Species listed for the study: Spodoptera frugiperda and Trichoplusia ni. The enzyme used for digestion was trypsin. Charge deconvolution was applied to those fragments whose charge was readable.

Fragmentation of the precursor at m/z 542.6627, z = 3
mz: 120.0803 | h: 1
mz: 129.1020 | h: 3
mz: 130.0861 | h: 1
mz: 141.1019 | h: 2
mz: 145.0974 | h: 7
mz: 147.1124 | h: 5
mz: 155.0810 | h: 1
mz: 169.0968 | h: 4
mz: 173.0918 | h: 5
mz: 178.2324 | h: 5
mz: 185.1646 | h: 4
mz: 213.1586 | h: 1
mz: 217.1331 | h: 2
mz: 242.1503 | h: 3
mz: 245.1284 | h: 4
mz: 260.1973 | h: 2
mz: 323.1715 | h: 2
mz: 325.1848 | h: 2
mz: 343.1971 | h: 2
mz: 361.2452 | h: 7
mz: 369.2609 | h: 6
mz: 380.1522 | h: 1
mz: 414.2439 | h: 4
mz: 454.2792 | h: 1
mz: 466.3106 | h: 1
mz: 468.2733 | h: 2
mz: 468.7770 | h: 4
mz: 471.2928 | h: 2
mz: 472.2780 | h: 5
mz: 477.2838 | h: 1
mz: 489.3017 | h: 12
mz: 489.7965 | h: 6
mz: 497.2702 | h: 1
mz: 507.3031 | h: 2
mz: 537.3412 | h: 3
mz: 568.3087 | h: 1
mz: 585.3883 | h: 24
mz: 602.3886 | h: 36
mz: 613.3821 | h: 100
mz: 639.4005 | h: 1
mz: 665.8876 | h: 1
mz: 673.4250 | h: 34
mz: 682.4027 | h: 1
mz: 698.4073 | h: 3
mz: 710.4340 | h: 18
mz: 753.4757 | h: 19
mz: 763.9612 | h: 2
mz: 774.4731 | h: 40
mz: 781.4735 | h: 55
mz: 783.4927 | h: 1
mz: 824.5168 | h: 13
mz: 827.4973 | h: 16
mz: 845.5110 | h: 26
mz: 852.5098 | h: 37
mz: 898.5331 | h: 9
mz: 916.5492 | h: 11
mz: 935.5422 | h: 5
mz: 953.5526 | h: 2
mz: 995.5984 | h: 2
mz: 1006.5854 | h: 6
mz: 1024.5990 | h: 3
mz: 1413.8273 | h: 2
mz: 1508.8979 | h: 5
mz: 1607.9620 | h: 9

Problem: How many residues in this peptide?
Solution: Peptide length = 15 residues.

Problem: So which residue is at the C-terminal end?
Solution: That is lysine (K).

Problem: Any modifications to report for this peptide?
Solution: None.

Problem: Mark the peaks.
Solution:
mz,ion
613.3821,b_5+
781.4735,b_7+
774.4731,y_7+
852.5098,b_8+
602.3886,y_5+
673.4250,y_6+
845.5110,y_8+
585.3883,a_5+
753.4757,a_7+
710.4340,b_6+
827.4973,y_8-H2O+
824.5168,a_8+
489.3017,y_4+
916.5492,y_9+
898.5331,y_9-H2O+
145.0974,internal-AT-CO
361.2452,y_3+
1006.5854,b_10-H2O+
369.2609,b_3+
147.1124,y_1+
1508.8979,y_14-H2O+
173.0918,internal-AT
935.5422,b_9-H2O+
472.2780,y_4-NH3+
169.0968,internal-PA
185.1646,a_2+
245.1284,internal-PF
242.1503,internal-LQ
698.4073,y_13-H2O++
129.1020,y_1-H2O+
1024.5990,b_10+
995.5984,y_10-H2O+
1413.8273,y_13+
260.1973,y_2+
953.5526,b_9+
217.1331,internal-PF-CO
343.1971,internal-LQT
325.1848,internal-LQT-H2O
763.9612,y_14++
141.1019,internal-PA-CO
507.3031,y_10++
468.2733,b_9-H2O++
471.2928,y_4-H2O+
477.2838,b_9++
155.0810,internal-AT-H2O
213.1586,b_2+
130.0861,y_1-NH3+
120.0803,imm(F)
466.3106,b_4+

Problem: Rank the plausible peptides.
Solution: VLRPFPAATALQTLK
Probability correct: 0.99
Alternatives: n/a

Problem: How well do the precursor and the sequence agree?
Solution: Theory gives m/z 542.6628; the error is then -0.1 ppm.

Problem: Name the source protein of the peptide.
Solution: Cytochrome c oxidase assembly protein COX15 homolog isoform X1 (LOC113505791, A0A7E5WU99, Trichoplusia ni), residues 258 to 272.